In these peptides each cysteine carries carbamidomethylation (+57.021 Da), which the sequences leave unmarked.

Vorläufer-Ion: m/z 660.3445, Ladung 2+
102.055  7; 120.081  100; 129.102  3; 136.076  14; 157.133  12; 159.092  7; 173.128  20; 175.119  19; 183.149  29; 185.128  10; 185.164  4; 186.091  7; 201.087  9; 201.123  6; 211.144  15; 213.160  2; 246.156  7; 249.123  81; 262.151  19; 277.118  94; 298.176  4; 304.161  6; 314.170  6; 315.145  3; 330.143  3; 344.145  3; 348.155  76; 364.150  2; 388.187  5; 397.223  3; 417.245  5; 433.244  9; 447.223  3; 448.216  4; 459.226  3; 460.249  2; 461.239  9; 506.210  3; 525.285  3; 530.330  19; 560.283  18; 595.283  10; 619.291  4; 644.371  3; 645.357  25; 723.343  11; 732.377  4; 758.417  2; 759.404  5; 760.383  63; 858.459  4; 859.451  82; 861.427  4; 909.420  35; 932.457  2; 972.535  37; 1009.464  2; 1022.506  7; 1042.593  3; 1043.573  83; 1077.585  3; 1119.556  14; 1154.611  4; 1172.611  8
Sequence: FEALVDDLIQ(deam)R, probability 0.99
Bond coverage: 10 of 10; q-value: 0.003; Precursor neutral mass: 1318.674 Da; Residues whose order the peaks leave open: none
Ion assignments:
102.055  7 = Imm-E; 120.081  100 = Imm-F; 129.102  3 = ?; 136.076  14 = ?; 157.133  12 = internal AL-CO; 159.092  7 = ?; 173.128  20 = ?; 175.119  19 = y1; 183.149  29 = ?; 185.128  10 = internal AL; 185.164  4 = internal LV-CO; 186.091  7 = ?; 201.087  9 = internal EA; 201.123  6 = ?; 211.144  15 = ?; 213.160  2 = internal LV; 246.156  7 = ?; 249.123  81 = a2; 262.151  19 = ?; 277.118  94 = b2; 298.176  4 = ?; 304.161  6 = y2; 314.170  6 = internal EAL; 315.145  3 = ?; 330.143  3 = b3-H2O; 344.145  3 = internal DDL; 348.155  76 = b3; 364.150  2 = ?; 388.187  5 = ?; 397.223  3 = ?; 417.245  5 = y3; 433.244  9 = a4; 447.223  3 = ?; 448.216  4 = ?; 459.226  3 = ?; 460.249  2 = ?; 461.239  9 = b4; 506.210  3 = ?; 525.285  3 = ?; 530.330  19 = y4; 560.283  18 = ?; 595.283  10 = ?; 619.291  4 = ?; 644.371  3 = ?; 645.357  25 = y5; 723.343  11 = ?; 732.377  4 = ?; 758.417  2 = ?; 759.404  5 = ?; 760.383  63 = y6; 858.459  4 = ?; 859.451  82 = y7; 861.427  4 = ?; 909.420  35 = ?; 932.457  2 = ?; 972.535  37 = y8; 1009.464  2 = ?; 1022.506  7 = ?; 1042.593  3 = ?; 1043.573  83 = y9; 1077.585  3 = ?; 1119.556  14 = ?; 1154.611  4 = y10-H2O; 1172.611  8 = y10

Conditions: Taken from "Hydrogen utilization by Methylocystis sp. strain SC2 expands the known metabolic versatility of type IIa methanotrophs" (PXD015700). Species: Methylocystis hydrogenophila. Sample details: strain: SC2; material: cells. Cleaved with trypsin. Mass spectrometer used: Q Exactive.